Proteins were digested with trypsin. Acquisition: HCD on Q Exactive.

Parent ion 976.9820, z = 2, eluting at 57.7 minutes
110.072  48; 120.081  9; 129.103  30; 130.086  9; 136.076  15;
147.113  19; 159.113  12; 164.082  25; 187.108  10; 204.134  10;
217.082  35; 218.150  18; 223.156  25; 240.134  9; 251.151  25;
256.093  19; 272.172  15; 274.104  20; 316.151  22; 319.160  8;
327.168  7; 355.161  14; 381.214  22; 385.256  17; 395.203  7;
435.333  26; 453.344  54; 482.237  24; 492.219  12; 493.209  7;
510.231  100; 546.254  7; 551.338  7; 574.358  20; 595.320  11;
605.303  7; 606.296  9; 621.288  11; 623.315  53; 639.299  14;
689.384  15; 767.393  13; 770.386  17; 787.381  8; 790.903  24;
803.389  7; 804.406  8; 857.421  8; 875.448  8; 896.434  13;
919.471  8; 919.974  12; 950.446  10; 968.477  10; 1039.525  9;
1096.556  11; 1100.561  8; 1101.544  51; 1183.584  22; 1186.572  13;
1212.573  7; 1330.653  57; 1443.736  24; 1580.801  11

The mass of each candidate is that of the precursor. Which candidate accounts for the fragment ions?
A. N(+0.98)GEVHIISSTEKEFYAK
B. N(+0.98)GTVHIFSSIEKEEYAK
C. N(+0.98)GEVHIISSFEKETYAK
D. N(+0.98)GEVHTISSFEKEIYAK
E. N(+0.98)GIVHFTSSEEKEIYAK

Answer: B
Ion types: b and y; matched: 5 for A, 18 for B, 4 for C, 5 for D and 9 for E.

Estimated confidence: confident
Peak assignments: immonium H (110.072); immonium F (120.081); y1-H2O (129.103); y1-NH3 (130.086); immonium Y (136.076); y1 (147.113); y2 (218.150); HI-CO internal (223.156); HI internal (251.151); b3-H2O (256.093); b3 (274.104); b4-H2O (355.161); y3 (381.214); GTVH internal (395.203); a5 (482.237); b5-H2O (492.219); b5-NH3 (493.209); b5 (510.231); a6 (595.320); b6-H2O (605.303); y5-H2O (621.288); b6 (623.315); y5 (639.299); y6 (767.393); b7 (770.386); y13++ (790.903); b8 (857.421); y7 (896.434); y16++ (919.471); y16++ M+1 (919.974); parent-NH3++ (968.477); b10-H2O (1039.525); y9 (1096.556); y10 (1183.584); b11 (1186.572); y11 (1330.653); y13 (1580.801)